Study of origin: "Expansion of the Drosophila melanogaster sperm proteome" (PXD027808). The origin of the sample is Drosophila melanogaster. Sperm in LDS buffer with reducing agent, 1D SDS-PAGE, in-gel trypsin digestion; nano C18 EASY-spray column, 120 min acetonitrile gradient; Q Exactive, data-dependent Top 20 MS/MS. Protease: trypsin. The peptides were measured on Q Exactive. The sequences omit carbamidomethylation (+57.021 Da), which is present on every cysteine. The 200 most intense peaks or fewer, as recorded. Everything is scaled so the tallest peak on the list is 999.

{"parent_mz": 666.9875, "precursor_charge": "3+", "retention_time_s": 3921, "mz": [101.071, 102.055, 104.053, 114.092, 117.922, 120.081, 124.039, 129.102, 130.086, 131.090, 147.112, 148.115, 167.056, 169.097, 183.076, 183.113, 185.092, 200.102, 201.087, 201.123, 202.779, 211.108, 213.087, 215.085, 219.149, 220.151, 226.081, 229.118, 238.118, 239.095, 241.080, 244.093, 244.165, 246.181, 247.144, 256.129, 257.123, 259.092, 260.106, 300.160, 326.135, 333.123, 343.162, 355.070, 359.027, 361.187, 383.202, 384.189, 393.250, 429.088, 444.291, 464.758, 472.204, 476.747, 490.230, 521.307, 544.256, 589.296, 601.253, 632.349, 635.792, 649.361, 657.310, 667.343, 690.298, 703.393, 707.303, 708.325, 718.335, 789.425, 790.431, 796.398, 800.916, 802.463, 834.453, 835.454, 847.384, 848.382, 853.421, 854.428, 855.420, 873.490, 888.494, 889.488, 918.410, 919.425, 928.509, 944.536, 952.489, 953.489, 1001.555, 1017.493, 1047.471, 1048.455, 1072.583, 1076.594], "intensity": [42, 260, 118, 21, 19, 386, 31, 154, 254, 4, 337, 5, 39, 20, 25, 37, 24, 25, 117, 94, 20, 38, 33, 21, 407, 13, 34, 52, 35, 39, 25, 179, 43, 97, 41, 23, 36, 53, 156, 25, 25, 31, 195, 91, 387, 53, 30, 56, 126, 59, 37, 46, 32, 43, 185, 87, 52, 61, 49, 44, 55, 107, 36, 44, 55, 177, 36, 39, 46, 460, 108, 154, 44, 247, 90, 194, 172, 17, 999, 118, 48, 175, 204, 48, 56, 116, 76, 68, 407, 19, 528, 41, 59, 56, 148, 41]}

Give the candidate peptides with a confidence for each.
FVNEVEEAEVGM[Oxidation]QQFVK - 0.99

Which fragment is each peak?
101.071: Q immonium
102.055: E immonium
104.053: M immonium
120.081: F immonium
129.102: y1-H2O
130.086: y1-NH3
131.090: y1-NH3 iso1
147.112: y1
148.115: y1 iso1
183.076: int(EA-H2O)
201.087: int(EA)
201.123: int(EV-CO)
211.108: int(EV-H2O)
219.149: a2
220.151: a2 iso1
226.081: int(NE-H2O)
229.118: int(EV)
241.080: int(EE-H2O)
244.093: int(NE)
246.181: y2
247.144: b2
257.123: int(QQ)
259.092: int(EE)
333.123: int(GM[Oxidation]Q)
343.162: int(VNE)
361.187: b3
393.250: y3
472.204: int(NEVE)
476.747: y8(2+)
490.230: b4
521.307: y4
589.296: b5
632.349: y5-NH3
649.361: y5
718.335: b6
789.425: y7-CH4SO
790.431: y7-CH4SO iso1
796.398: y6
847.384: b7
848.382: b7 iso1
853.421: y7
854.428: y7 iso1
888.494: y8-CH4SO
918.410: b8
952.489: y8
953.489: y8 iso1
1047.471: b9